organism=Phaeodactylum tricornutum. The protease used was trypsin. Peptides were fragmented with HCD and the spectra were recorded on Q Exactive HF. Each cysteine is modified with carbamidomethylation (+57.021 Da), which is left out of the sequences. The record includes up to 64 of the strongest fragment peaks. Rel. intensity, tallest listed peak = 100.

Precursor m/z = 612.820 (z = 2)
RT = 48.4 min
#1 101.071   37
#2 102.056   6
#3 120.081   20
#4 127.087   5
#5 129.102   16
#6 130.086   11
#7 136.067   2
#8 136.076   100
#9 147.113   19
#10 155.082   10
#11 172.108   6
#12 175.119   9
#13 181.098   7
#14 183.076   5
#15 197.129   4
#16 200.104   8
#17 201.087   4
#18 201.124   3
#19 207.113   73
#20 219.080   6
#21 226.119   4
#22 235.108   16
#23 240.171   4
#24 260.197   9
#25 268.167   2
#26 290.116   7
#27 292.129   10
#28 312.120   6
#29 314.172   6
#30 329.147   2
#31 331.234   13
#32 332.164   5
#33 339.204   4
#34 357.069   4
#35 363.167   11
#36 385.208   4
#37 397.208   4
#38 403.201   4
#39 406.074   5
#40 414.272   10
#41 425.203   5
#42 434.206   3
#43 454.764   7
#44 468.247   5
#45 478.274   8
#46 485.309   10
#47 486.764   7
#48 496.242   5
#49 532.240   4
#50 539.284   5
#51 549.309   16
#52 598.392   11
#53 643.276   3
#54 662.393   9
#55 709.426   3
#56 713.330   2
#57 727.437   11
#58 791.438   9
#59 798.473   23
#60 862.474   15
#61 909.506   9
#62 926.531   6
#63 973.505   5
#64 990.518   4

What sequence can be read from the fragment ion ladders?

The precursor's neutral mass is 1223.625 Da, given m/z 612.820 and charge 2+.

y ladder as read from the C-terminus, with water plus a proton (19.018) as the base:
y1 147.113: +128.095 = K
y2 260.197: +113.084 = L/I
y3 331.234: +71.037 = A
y4 478.274: +147.040 = M(+15.99)
y5 549.309: +71.035 = A
y6 662.393: +113.084 = L/I
y7 791.438: +129.045 = E
y8 862.474: +71.036 = A
y9 990.518: +128.044 = Q
Remaining mass between the last y ion and MH+: 234.11 = a gap that may be A + Y, or F + S, or H + P (this step gives no order)

b series | from N-terminus | start H+ (1.007):
b2 235.108: +234.101 = a gap that may be A + Y, or F + S, or H + P (this step gives no order)
b3 363.167: +128.059 = Q
b4 434.206: +71.039 = A

Putting the steps together: [gap 234.101]QAELAM[+15.9949]ALK. This is not a full sequence. Read L as L or I.

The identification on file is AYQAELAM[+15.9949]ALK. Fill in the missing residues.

- AY: calculated 234.100, observed 234.101
Calculated mass 1223.622 Da; observed 1223.625 Da.

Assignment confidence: very high
Peak annotations: imm Q 101.071, imm E 102.056, y1-H2O 129.102, y1-NH3 130.086, imm Y 136.076, y1 147.113, internal QA-CO 172.108, internal AE-H2O 183.076, internal QA 200.104, internal AE 201.087, a2 207.113, internal AM[+15.9949] 219.080, b2 235.108, y2 260.197, internal AM[+15.9949]A 290.116, internal YQ 292.129, internal AEL 314.172, internal QAE 329.147, y3 331.234, internal LAM[+15.9949] 332.164, b3 363.167, internal AELA 385.208, internal LAM[+15.9949]A 403.201, y4-CH4SO 414.272, b4 434.206, y4 478.274, y5-CH4SO 485.309, y9-H2O^2+ 486.764, y5 549.309, y6-CH4SO 598.392, y6 662.393, y7-CH4SO 727.437, y7 791.438, y8-CH4SO 798.473, y8 862.474, y9-CH4SO 926.531, y9-NH3 973.505, y9 990.518